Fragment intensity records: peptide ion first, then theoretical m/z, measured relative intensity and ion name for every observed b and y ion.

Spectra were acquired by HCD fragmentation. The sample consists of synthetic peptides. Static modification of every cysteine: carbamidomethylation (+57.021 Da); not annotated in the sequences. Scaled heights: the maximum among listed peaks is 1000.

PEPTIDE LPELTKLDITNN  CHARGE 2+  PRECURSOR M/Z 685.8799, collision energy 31
133.061;310 <y1>
211.144;380 <b2>
247.104;540 <y2>
340.187;590 <b3>
348.151;340 <y3>
453.271;150 <b4>
455.766;90 <b8²⁺>
461.235;60 <y4>
512.308;60 <b9²⁺>
554.318;230 <b5>
562.832;80 <b10²⁺>
576.262;30 <y5>
619.853;100 <b11²⁺>
629.338;1000 <y11²⁺>
682.413;180 <b6>
689.346;40 <y6>
795.497;110 <b7>
817.441;120 <y7>
910.524;350 <b8>
918.489;350 <y8>
1023.608;270 <b9>
1031.573;280 <y9>
1124.656;190 <b10>
1160.616;330 <y10>
1238.699;50 <b11>
1257.668;90 <y11>

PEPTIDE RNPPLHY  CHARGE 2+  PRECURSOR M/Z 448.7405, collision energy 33
182.081;70 <y1>
233.132;10 <b4²⁺>
271.151;140 <b2>
319.140;220 <y2>
358.204;80 <b6²⁺>
368.204;70 <b3>
465.257;40 <b4>
578.341;1000 <b5>
626.330;40 <y5>
715.400;40 <b6>

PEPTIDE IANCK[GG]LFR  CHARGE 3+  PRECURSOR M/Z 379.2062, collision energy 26
175.119;450 <y1>
185.128;290 <b2>
299.171;60 <b3>
322.187;900 <y2>
339.208;90 <y4²⁺>
419.224;400 <y5²⁺>
435.271;1000 <y3>
476.245;240 <y6²⁺>
511.764;310 <y7²⁺>
677.409;330 <y4>
837.440;470 <y5>

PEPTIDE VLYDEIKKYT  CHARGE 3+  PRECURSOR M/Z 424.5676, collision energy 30
120.066;240 <y1>
213.160;280 <b2>
283.129;180 <y2>
391.226;200 <y6²⁺>
411.224;200 <y3>
448.740;650 <y7²⁺>
530.271;1000 <y8²⁺>
539.319;240 <y4>
586.814;300 <y9²⁺>
652.403;180 <y5>
781.445;100 <y6>
896.472;550 <y7>
1059.536;110 <y8>

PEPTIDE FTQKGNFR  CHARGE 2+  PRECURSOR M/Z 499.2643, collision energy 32
175.119;300 <y1>
249.123;125 <b2>
311.177;75 <y5²⁺>
322.187;75 <y2>
375.206;88 <y6²⁺>
377.182;12 <b3>
425.730;538 <y7²⁺>
436.230;62 <y3>
493.252;1000 <y4>
621.347;775 <y5>
749.405;638 <y6>
823.410;12 <b7>
850.453;125 <y7>

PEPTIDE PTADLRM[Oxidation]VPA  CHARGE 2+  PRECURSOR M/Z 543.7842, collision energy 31
187.108;1000 <y2>
199.108;250 <b2>
270.145;30 <b3>
286.176;30 <y3>
385.172;90 <b4>
401.200;260 <b7²⁺>
450.734;380 <b8²⁺>
498.256;20 <b5>
499.260;90 <b9²⁺>
589.313;50 <y5>
702.397;200 <y6>
801.392;80 <b7>
817.424;120 <y7>
888.461;380 <y8>
900.461;470 <b8>
989.508;330 <y9>